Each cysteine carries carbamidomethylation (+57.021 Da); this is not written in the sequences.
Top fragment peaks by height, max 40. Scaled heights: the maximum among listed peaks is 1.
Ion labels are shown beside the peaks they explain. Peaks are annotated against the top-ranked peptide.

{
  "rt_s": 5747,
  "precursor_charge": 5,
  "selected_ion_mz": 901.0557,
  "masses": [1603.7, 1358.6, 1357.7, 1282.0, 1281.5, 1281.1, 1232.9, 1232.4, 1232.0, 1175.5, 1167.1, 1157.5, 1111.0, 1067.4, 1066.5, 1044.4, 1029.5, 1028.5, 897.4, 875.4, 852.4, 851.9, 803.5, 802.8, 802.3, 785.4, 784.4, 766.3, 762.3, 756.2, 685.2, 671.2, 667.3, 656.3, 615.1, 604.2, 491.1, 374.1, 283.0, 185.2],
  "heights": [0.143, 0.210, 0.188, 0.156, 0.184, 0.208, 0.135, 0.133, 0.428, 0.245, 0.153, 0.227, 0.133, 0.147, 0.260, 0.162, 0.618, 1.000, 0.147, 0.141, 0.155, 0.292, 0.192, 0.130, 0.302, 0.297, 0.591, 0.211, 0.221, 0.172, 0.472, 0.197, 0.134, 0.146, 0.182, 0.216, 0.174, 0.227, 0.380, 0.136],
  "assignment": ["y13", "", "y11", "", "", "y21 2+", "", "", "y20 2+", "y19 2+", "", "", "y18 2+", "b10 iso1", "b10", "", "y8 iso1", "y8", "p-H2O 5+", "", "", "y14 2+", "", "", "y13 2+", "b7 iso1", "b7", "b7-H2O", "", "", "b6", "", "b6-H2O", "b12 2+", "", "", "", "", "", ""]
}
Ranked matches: {"LHTDAFVPGQPFELQFLVLEN(-nh3)EYQVFVNSKPICQFAHR": "very low, 20%", "LHTDAFVPGQPFELQFLVLENEYQ(-nh3)VFVNSKPICQFAHR": "very low, 15%"}
The doubt is over which residue is modified.

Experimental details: For digestion, trypsin was used. Fragmentation used: HCD. Fragment tolerance: 0.5 m/z.